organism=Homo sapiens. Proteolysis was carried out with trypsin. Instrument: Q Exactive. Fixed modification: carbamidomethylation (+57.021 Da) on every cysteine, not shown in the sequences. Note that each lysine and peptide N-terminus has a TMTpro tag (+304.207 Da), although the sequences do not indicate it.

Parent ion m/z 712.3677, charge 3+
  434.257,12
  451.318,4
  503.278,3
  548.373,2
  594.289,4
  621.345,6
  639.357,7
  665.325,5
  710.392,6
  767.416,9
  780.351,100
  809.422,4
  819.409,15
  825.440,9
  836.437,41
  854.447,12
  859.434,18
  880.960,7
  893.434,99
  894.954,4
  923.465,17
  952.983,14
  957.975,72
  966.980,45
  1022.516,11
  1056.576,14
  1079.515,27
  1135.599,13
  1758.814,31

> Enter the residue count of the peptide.
A total of 17 residues.

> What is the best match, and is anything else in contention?
ECADLWPRIASNAGSIA (0.99)

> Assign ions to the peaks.
- 434.257: b1+
- 594.289: b2+
- 639.357: internal PRIASN
- 665.325: b3+
- 780.351: b4+
- 859.434: b12++
- 893.434: b5+
- 894.954: b13++
- 923.465: b14++
- 957.975: b15-H2O++
- 966.980: b15++
- 1056.576: y11+
- 1079.515: b6+

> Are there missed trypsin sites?
n = 1; after R8.

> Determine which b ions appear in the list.
b1, b2, b3, b4, b5, b6, b12, b13, b14 and b15.